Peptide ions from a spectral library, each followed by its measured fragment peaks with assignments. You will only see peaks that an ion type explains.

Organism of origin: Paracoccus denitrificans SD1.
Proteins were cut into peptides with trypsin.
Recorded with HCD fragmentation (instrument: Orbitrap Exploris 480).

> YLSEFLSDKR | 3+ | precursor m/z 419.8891
Mz:102.0554; y:0.06; id:imm E
Mz:120.0809; y:0.19; id:imm F
Mz:136.0757; y:1.00; id:imm Y
Mz:173.1282; y:0.05; id:int LS-CO
Mz:175.1189; y:0.30; id:y1
Mz:189.0870; y:0.14; id:int SE-CO
Mz:201.1236; y:0.04; id:int LS
Mz:217.0817; y:0.36; id:int SE
Mz:249.1594; y:0.32; id:a2
Mz:277.1547; y:0.04; id:b2
Mz:303.2134; y:0.26; id:y2
Mz:364.1487; y:0.08; id:int SEF
Mz:383.2158; y:0.13; id:y6++
Mz:438.7322; y:0.05; id:y7-H2O++
Mz:491.2531; y:0.17; id:y8++
Mz:505.2721; y:0.20; id:y4
Mz:547.7964; y:0.06; id:y9++
Mz:618.3564; y:0.16; id:y5
Mz:765.4234; y:0.20; id:y6
Mz:894.4663; y:0.04; id:y7
Match confidence: confident, 99%

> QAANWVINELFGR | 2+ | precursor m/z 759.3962
Mz:120.0810; y:0.21; id:imm F
Mz:159.0915; y:0.15; id:imm W
Mz:172.1079; y:0.21; id:a2
Mz:175.1189; y:0.13; id:y1
Mz:182.0923; y:0.16; id:b2-H2O
Mz:183.0759; y:0.07; id:b2-NH3
Mz:186.0872; y:0.10; id:int AN
Mz:200.1028; y:0.29; id:b2
Mz:232.1401; y:0.14; id:y2
Mz:253.1294; y:0.07; id:b3-H2O
Mz:254.1129; y:0.11; id:b3-NH3
Mz:271.1397; y:0.19; id:b3
Mz:367.1719; y:0.12; id:b4-H2O
Mz:368.1554; y:0.20; id:b4-NH3
Mz:379.2083; y:0.16; id:y3
Mz:385.1823; y:0.08; id:b4
Mz:492.2917; y:0.16; id:y4
Mz:554.2350; y:0.38; id:b5-NH3
Mz:621.3352; y:0.10; id:y5
Mz:653.3044; y:0.09; id:b6-NH3
Mz:735.3785; y:0.49; id:y6
Mz:750.3903; y:0.74; id:prec-H2O++
Mz:848.4621; y:1.00; id:y7
Mz:947.5287; y:0.91; id:y8
Mz:1133.6091; y:0.40; id:y9
Mz:1247.6538; y:0.33; id:y10
Mz:1318.6890; y:0.39; id:y11
Match confidence: confident, 99%

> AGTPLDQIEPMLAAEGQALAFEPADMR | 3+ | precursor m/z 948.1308
Mz:201.0872; y:0.10; id:int AE
Mz:257.1245; y:0.09; id:int GQA
Mz:306.1591; y:0.56; id:y2
Mz:440.2515; y:0.08; id:b5
Mz:454.2276; y:0.08; id:int PLDQ
Mz:589.2756; y:0.75; id:y5
Mz:613.3020; y:0.11; id:int PMLAAE
Mz:683.3345; y:0.08; id:b7
Mz:696.3542; y:0.14; id:int PLDQIE
Mz:718.3181; y:0.35; id:y6
Mz:778.4098; y:0.14; id:b8-H2O
Mz:796.4164; y:0.15; id:b8
Mz:865.3863; y:0.87; id:y7
Mz:907.4492; y:0.19; id:b9-H2O
Mz:925.4623; y:0.38; id:b9
Mz:936.4241; y:1.00; id:y8
Mz:1049.5072; y:0.62; id:y9
Mz:1120.5476; y:0.32; id:y10
Mz:1153.5525; y:0.22; id:b11
Mz:1248.6119; y:0.11; id:y11
Mz:1305.6208; y:0.15; id:y12
Mz:1337.6798; y:0.17; id:b13
Mz:1408.7170; y:0.12; id:b14
Match confidence: confident, 99%